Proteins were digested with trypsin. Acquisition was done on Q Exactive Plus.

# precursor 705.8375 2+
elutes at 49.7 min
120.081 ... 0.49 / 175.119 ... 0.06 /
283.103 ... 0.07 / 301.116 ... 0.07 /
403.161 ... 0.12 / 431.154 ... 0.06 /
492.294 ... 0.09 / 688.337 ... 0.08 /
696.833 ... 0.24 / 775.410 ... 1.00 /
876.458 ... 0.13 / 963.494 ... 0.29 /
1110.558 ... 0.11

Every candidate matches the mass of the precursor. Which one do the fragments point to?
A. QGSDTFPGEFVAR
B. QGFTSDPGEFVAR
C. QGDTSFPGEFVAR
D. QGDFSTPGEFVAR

Answer: D
How many b and y ions match? 3 for A, 3 for B, 5 for C and 7 for D.

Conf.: 99%
Peak assignments:
175.119: y1+
492.294: y4+
775.410: y7+
876.458: y8+
963.494: y9+
1110.558: y10+
301.116: b3+
283.103: b3-H2O+
431.154: b4-NH3+
696.833: parent-H2O++
120.081: F immonium